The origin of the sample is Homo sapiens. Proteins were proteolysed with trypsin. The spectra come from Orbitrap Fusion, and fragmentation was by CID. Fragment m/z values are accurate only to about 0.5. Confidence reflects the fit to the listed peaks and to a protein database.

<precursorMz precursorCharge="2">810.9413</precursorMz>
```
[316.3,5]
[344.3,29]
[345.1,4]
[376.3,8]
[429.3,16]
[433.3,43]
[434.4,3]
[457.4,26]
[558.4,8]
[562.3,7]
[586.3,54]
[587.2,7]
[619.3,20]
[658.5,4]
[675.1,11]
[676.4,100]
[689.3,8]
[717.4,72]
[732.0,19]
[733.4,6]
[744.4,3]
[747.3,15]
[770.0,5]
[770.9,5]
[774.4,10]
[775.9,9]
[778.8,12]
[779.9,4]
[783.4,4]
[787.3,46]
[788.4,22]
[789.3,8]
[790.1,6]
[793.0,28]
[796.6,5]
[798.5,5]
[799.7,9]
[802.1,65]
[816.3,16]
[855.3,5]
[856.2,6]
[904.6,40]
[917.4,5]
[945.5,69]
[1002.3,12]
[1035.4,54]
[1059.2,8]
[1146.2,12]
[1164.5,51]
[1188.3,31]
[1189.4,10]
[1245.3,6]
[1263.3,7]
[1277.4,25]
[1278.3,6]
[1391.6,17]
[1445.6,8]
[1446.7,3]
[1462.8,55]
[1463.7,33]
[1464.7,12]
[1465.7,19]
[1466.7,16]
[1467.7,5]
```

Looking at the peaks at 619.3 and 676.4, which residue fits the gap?
A gap of 57.1 fits glycine (G), residue mass 57.0.

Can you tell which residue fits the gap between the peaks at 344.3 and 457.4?
The two peaks differ by 113.1; this matches leucine or isoleucine (L/I), residue mass 113.1.

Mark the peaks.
{"y1 +K[+229.1629]": 376.3, "y2 +G": 433.3, "y3 +E": 562.3, "y4 +G": 619.3, "y5 +G": 676.4, "y7 +VE": 904.6, "y8 +M": 1035.4, "y9 +E": 1164.5, "y10 +I": 1277.4, "b1 +[+229.1629]-N": 344.3, "b2 +I": 457.4, "b3 +E": 586.3, "b4 +M": 717.4, "b5 +V": 816.3, "b6 +E": 945.5, "b7 +G": 1002.3, "y5-H2O": 658.5, "b5-H2O": 798.5, "a1": 316.3, "a2": 429.3, "a3": 558.4, "a4": 689.3, "a6": 917.4, "prec-H2O 2+": 802.1, "y2 iso1": 434.4, "b3 iso1": 587.2, "y10 iso1": 1278.3}

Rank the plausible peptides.
[+229.1629]-NIEMVEGGEGK[+229.1629]
Match confidence: high, 99%
Not ruled out: none close

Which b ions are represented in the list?
b1, b2, b3, b4, b5, b6 and b7.